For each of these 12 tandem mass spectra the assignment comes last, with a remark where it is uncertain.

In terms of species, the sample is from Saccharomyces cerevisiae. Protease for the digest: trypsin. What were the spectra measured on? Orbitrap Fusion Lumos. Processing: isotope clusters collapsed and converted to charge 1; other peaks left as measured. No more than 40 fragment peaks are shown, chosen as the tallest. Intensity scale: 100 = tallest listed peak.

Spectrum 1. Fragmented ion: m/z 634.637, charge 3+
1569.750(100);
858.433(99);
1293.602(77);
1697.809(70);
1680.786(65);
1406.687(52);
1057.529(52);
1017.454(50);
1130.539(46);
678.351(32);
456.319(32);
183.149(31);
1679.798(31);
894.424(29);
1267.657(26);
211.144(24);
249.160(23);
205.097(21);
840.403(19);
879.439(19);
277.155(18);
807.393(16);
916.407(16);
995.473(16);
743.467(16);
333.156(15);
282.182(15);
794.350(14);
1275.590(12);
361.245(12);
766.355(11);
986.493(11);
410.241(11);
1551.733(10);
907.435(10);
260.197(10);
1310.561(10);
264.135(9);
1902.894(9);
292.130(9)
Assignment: GFQYLYLTSEGMETLK and a sodium ion in place of a proton (+21.982 Da), position not fixed by the fragments (90%)
Annotation:
  205.097 b2+
  249.160 int(YL-CO)
  260.197 y2+
  264.135 int(QY-CO)
  277.155 int(YL)
  292.130 int(QY)
  333.156 b3+
  361.245 y3+
  678.351 y6+
  840.403 y14-H2O++
  916.407 y8+
  986.493 b8+
  1017.454 y9+
  1130.539 y10+
  1275.590 y11-H2O+
  1293.602 y11+
  1406.687 y12+
  1551.733 y13-H2O+
  1569.750 y13+
  1679.798 y14-H2O+
  1680.786 y14-NH3+
  1697.809 y14+

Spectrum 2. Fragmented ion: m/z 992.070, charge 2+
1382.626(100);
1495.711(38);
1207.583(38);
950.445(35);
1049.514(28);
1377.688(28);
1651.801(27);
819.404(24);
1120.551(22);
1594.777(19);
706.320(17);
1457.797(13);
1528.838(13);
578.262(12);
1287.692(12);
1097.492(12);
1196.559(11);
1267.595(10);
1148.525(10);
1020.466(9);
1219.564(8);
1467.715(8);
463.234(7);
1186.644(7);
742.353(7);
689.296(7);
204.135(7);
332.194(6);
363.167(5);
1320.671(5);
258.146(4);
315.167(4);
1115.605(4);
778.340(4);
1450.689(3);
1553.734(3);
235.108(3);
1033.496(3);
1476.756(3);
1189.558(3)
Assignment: IAVAVAGLTADAEILINTAR isolated at M+1 (85%)
Theoretical neutral mass: 1981.1208 Da
Intensity explained: 8%
Bond coverage: 5 of 19
Annotation:
  1115.605 y10+
  1186.644 y11+
  1287.692 y12+
  1457.797 y14+
  1528.838 y15+

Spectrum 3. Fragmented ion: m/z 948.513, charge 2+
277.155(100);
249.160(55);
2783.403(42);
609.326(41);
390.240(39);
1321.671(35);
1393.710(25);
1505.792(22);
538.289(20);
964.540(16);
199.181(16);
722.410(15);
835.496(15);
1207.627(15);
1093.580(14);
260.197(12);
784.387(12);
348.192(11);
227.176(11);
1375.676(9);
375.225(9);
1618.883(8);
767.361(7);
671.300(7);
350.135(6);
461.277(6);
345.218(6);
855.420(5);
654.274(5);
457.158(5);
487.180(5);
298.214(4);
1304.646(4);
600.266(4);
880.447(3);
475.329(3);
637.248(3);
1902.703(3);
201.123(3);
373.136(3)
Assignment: YLLIANNEELIAYDLK isolated at M+1 (99%)
Theoretical neutral mass: 1894.0088 Da
Intensity explained: 78%
Bond coverage: 12 of 15
Annotation:
  199.181 int(LL-CO)
  227.176 int(LL)
  249.160 a2+
  260.197 y2+
  277.155 b2+
  298.214 int(LIA)
  348.192 int(IAY)
  350.135 int(AYD)
  373.136 int(NEE)
  375.225 y3+
  390.240 b3+
  461.277 int(LIAY)
  487.180 int(NNEE)
  538.289 y4+
  609.326 y5+
  722.410 y6+
  835.496 y7+
  964.540 y8+
  1093.580 y9+
  1207.627 y10+
  1304.646 y11-NH3+
  1321.671 y11+
  1375.676 y12-NH3+
  1505.792 y13+
  1618.883 y14+

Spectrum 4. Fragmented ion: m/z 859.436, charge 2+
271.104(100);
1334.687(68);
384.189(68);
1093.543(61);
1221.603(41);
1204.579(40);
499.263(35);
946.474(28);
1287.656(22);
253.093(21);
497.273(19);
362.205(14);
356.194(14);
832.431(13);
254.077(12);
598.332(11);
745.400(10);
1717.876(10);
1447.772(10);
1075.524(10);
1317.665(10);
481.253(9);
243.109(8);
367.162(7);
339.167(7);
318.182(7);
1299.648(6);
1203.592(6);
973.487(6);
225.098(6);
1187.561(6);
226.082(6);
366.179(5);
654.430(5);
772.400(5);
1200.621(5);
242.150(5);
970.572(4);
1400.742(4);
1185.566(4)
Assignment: (fo)-NQILQFNSFVHSQK (80%)
Annotation:
  225.098 int(HS)
  242.150 int(QI)
  243.109 a2+
  253.093 b2-H2O+
  254.077 b2-NH3+
  271.104 b2+
  356.194 a3+
  362.205 y3+
  366.179 b3-H2O+
  367.162 b3-NH3+
  384.189 b3+
  481.253 y4-H2O+
  497.273 b4+
  499.263 y4+
  598.332 y5+
  745.400 y6+
  772.400 b6+
  832.431 y7+
  946.474 y8+
  1075.524 y9-H2O+
  1093.543 y9+
  1203.592 y10-H2O+
  1204.579 y10-NH3+
  1221.603 y10+
  1317.665 y11-NH3+
  1334.687 y11+
  1447.772 y12+
  1717.876 precursor+

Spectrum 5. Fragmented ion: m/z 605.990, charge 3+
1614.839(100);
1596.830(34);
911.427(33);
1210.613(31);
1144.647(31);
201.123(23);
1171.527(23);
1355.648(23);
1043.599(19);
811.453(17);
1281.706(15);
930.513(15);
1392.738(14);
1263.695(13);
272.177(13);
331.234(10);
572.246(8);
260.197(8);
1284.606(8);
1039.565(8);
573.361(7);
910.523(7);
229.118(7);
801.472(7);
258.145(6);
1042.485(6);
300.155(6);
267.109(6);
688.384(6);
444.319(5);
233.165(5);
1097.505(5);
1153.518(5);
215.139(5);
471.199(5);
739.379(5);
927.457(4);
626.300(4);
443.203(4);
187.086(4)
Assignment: SIGFEHTIELDELAIK isolated at M+1 (99%)
Theoretical neutral mass: 1813.9462 Da
Intensity explained: 61%
Bond coverage: 12 of 15
Annotation:
  201.123 b2+
  215.139 int(TI)
  229.118 int(LD)
  258.145 b3+
  260.197 y2+
  267.109 int(EH)
  331.234 y3+
  444.319 y4+
  471.199 int(GFEH)
  573.361 y5+
  688.384 y6+
  801.472 y7+
  930.513 y8+
  1043.599 y9+
  1144.647 y10+
  1263.695 y11-H2O+
  1281.706 y11+
  1392.738 y12-H2O+
  1596.830 y14-H2O+
  1614.839 y14+

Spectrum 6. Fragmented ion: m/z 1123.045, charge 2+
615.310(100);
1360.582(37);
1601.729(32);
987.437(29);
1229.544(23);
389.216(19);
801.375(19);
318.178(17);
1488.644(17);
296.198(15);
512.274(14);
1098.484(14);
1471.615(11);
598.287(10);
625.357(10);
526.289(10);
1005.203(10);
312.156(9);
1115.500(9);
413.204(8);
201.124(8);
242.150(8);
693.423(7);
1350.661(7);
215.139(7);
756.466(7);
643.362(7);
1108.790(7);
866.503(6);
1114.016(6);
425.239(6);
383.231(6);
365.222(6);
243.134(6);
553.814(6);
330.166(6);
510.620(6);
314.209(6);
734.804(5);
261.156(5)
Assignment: VTLESILQMNQGEGEPEAGNK isolated at M+1 (99%)
Theoretical neutral mass: 2243.0740 Da
Intensity explained: 80%
Bond coverage: 13 of 20
Annotation:
  201.124 b2+
  215.139 int(TL)
  242.150 int(LQ)
  243.134 int(LE)
  261.156 y2+
  296.198 b3-H2O+
  312.156 int(LES-H2O)
  314.209 b3+
  318.178 y3+
  330.166 int(LES)
  389.216 y4+
  425.239 b4-H2O+
  512.274 b5-H2O+
  598.287 y6-NH3+
  615.310 y6+
  625.357 b6-H2O+
  643.362 b6+
  801.375 y8+
  866.503 b8-H2O+
  987.437 y10+
  1115.500 y11+
  1229.544 y12+
  1360.582 y13+
  1471.615 y14-NH3+
  1488.644 y14+
  1601.729 y15+

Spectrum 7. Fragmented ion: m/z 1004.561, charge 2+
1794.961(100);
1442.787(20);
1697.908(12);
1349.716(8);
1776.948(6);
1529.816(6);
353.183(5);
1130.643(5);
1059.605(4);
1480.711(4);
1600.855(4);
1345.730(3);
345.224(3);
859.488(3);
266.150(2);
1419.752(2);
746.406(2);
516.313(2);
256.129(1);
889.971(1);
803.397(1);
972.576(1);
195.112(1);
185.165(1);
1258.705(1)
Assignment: VIPPASPSQASILTEEVIR isolated at M+1 (99%)
Theoretical neutral mass: 2006.1048 Da
Intensity explained: 90%
Bond coverage: 13 of 18
Annotation:
  185.165 a2+
  195.112 int(PP)
  256.129 int(PAS)
  266.150 int(PPA)
  353.183 int(PPAS)
  516.313 y4+
  746.406 y6+
  859.488 y7+
  972.576 y8+
  1059.605 y9+
  1130.643 y10+
  1258.705 y11+
  1345.730 y12+
  1442.787 y13+
  1529.816 y14+
  1600.855 y15+
  1697.908 y16+
  1776.948 y17-H2O+
  1794.961 y17+

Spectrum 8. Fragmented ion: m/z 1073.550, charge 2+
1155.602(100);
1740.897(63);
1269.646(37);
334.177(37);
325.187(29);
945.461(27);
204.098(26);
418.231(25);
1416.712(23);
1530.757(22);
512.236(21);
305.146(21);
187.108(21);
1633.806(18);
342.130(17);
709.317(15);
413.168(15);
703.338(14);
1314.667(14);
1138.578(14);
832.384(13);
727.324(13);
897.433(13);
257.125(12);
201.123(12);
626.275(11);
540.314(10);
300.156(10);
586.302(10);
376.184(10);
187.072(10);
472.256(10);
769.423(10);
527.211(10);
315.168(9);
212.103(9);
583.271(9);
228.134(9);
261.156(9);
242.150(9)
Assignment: SVFAPLNFNPIIENNVDNK isolated at M+1 (99%)
Theoretical neutral mass: 2144.0902 Da
Intensity explained: 60%
Bond coverage: 12 of 18
Annotation:
  187.108 b2+
  212.103 int(NP)
  228.134 int(LN)
  261.156 y2+
  325.187 int(PLN)
  334.177 b3+
  376.184 y3+
  472.256 int(PLNF)
  586.302 int(PLNFN)
  703.338 y6+
  832.384 y7+
  945.461 y8+
  1138.578 y10-NH3+
  1155.602 y10+
  1269.646 y11+
  1416.712 y12+
  1530.757 y13+
  1740.897 y15+

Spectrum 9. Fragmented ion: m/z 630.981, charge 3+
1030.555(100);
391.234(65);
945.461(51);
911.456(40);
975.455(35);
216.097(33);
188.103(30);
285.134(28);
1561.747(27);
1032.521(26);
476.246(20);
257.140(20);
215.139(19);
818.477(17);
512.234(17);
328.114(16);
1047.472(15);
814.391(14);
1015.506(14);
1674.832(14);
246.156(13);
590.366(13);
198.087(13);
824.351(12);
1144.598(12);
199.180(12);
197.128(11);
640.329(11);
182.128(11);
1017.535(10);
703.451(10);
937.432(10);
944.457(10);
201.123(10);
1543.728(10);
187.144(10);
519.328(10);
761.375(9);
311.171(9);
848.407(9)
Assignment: NTIDSTNNPDDIAKPFK isolated at M+1 (99%)
Theoretical neutral mass: 1888.9167 Da
Intensity explained: 61%
Bond coverage: 9 of 16
Annotation:
  187.144 int(TI-CO)
  188.103 a2+
  197.128 int(TI-H2O)
  198.087 b2-H2O+
  215.139 int(TI)
  216.097 b2+
  311.171 b3-H2O+
  328.114 int(PDD)
  391.234 y3+
  512.234 int(PDDIA)
  519.328 y4+
  590.366 y5+
  640.329 int(PDDIAK)
  703.451 y6+
  818.477 y7+
  945.461 precursor++
  1030.555 y9+
  1144.598 y10+
  1543.728 y14-H2O+
  1561.747 y14+
  1674.832 y15+

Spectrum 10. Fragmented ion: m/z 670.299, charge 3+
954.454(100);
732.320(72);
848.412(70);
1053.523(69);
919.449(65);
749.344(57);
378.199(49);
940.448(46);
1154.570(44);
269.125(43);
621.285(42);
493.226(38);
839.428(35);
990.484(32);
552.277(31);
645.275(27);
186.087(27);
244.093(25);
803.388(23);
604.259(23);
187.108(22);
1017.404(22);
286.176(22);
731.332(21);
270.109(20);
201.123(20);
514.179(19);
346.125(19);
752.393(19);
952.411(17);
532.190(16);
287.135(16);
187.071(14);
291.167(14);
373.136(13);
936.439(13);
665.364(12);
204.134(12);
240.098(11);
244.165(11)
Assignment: ADTEDIDQEAAVQQDSGSK isolated at M+2 (99%)
Theoretical neutral mass: 2005.8712 Da
Intensity explained: 53%
Bond coverage: 11 of 18
Annotation:
  187.071 b2+
  244.093 int(DQ)
  270.109 b3-H2O+
  291.167 y3+
  346.125 int(DTE)
  373.136 int(DQE)
  378.199 y4+
  493.226 y5+
  514.179 b5-H2O+
  532.190 b5+
  604.259 y6-NH3+
  621.285 y6+
  645.275 b6+
  731.332 y7-H2O+
  732.320 y7-NH3+
  749.344 y7+
  848.412 y8+
  919.449 y9+
  990.484 y10+
  1017.404 b9+

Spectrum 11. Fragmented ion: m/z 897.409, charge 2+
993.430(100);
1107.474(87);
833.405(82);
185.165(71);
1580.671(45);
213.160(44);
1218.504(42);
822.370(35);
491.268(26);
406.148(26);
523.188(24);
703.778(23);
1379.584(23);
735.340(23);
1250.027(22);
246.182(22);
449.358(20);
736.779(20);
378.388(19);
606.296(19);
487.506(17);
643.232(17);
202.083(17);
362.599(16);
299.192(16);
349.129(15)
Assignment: LVSNGSQNGNSEDNMVK isolated at M+1 (99%)
Theoretical neutral mass: 1791.8057 Da
Intensity explained: 63%
Bond coverage: 9 of 16
Annotation:
  185.165 a2+
  202.083 int(SN)
  213.160 b2+
  246.182 y2+
  491.268 y4+
  606.296 y5+
  735.340 y6+
  822.370 y7+
  993.430 y9+
  1107.474 y10+
  1218.504 y11-NH3+
  1379.584 y13+
  1580.671 y15+

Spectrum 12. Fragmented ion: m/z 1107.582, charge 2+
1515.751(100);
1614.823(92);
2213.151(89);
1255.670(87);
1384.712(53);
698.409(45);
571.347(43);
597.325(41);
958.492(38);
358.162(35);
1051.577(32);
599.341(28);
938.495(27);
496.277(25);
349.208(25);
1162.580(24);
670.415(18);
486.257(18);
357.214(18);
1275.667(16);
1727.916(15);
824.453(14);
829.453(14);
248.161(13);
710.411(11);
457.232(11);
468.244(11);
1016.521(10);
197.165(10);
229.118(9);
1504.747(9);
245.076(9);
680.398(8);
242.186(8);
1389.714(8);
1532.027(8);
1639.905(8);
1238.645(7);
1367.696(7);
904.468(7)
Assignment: KLDEIVMEGFLNNLTFTTK isolated at M+1 (99%)
Theoretical neutral mass: 2212.1450 Da
Intensity explained: 95%
Bond coverage: 15 of 18
Annotation:
  229.118 int(LD)
  242.186 b2+
  245.076 int(DE)
  248.161 y2+
  349.208 y3+
  357.214 b3+
  358.162 int(LDE)
  457.232 int(DEIV)
  468.244 b4-H2O+
  486.257 b4+
  496.277 y4+
  571.347 a5+
  597.325 y5+
  599.341 b5+
  670.415 a6+
  680.398 b6-H2O+
  698.409 b6+
  710.411 y6+
  824.453 y7+
  829.453 b7+
  938.495 y8+
  958.492 b8+
  1051.577 y9+
  1162.580 b10+
  1238.645 y11-NH3+
  1255.670 y11+
  1275.667 b11+
  1367.696 y12-NH3+
  1384.712 y12+
  1389.714 b12+
  1515.751 y13+
  1614.823 y14+
  1727.916 y15+
  2213.151 precursor+